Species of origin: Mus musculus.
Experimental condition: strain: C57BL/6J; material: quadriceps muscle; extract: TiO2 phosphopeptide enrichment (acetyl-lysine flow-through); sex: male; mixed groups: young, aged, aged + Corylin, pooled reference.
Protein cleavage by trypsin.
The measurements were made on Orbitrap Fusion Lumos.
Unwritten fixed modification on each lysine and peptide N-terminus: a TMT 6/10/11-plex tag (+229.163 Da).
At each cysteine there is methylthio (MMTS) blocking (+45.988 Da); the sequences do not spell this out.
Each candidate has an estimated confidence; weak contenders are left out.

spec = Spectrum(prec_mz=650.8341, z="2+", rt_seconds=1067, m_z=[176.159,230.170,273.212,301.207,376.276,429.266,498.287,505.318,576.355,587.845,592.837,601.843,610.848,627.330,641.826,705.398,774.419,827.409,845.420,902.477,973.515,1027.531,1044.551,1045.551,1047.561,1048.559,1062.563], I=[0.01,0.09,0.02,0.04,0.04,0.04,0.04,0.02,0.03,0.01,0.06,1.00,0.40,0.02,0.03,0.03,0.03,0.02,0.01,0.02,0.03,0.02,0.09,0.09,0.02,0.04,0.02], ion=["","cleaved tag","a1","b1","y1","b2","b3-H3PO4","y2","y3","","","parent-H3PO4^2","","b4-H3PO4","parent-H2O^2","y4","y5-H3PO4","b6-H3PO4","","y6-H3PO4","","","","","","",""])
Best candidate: AQS[+79.9663]EAEK (prob. 99%)
Mods: phosphorylation on S3 | Elemental formula: C46[13C]8H92N11[15N]2O21P | Calculated mass: 1299.6477 Da | Error: +4.5 ppm | Cleavages seen: 6 of 6 | Measured neutral mass: 1299.654 Da